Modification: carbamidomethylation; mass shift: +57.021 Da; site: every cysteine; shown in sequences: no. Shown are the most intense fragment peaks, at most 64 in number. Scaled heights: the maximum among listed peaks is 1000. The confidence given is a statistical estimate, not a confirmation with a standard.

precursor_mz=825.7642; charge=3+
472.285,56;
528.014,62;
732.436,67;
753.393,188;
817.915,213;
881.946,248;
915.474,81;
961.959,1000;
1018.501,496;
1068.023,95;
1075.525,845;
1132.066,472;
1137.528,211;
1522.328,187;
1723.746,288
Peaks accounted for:
753.393 y13^2
817.915 y14^2
881.946 y15^2
961.959 y16^2
1018.501 y17^2
1075.525 y18^2
1132.066 y19^2
Top candidate: VLLNICQEAFEGASQLREELR [90%]
PTMs: only the fixed ones | Calculated monoisotopic mass: 2474.2588 Da | Bonds covered: 7 of 20 | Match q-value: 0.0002 | Precursor neutral mass: 2474.271 Da | Residues whose order the peaks leave open: V1-L2, A9-R21

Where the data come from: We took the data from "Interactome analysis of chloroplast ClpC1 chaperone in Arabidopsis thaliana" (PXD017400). Organism(s): Arabidopsis thaliana. Strep-Tactin XT affinity purification, SDS-PAGE, 6 gel slices per lane, in-gel trypsin digestion, nanoLC C18 100 min gradient, Q Exactive data-dependent MS/MS. The sample: material: rosette leaf, StrepTactin affinity eluate. Enzyme: trypsin. MS instrument: Q Exactive.